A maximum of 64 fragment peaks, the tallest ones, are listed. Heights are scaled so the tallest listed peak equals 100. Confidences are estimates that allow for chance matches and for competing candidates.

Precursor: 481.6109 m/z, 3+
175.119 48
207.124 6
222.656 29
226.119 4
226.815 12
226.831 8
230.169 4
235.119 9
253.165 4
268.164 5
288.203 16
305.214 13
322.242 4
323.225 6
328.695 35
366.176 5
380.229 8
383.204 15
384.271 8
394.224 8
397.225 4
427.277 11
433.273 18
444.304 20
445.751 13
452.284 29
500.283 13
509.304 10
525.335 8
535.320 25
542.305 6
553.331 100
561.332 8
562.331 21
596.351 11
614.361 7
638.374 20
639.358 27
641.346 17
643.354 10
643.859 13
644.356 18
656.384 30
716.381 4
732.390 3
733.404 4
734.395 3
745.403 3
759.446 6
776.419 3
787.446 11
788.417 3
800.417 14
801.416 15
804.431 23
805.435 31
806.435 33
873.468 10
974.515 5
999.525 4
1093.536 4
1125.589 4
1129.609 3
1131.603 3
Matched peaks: 175.119 = y1, 444.304 = y3, 222.656 = y3++, 656.384 = y5, 328.695 = y5++, 397.225 = y6++, 445.751 = y7++, 452.284 = b1, 553.331 = b2, 787.446 = b4, 394.224 = b4++, 999.525 = b6, 427.277 = y3-NH3, 542.305 = y4-NH3, 638.374 = y5-H2O, 639.358 = y5-NH3, 776.419 = y6-NH3, 873.468 = y7-NH3, 974.515 = y8-NH3, 535.320 = b2-H2O, 525.335 = a2, 759.446 = a4, 207.124 = int. PH-CO, 235.119 = int. PH, 716.381 = int. PHPDLR, 305.214 = whole tag
Peptide: [+304.2071]-FTPHPDLRR - near certain
Modifications: a TMTpro tag on the N-terminus
Elemental formula: C59[13C]7H104N18[15N]2O16
Calculated mass: 1441.8115 Da
Mass error: -0.4 ppm
Bonds covered: 6 of 8
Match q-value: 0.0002

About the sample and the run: The peptides come from proteins digested with trypsin. Run on Orbitrap Fusion Lumos.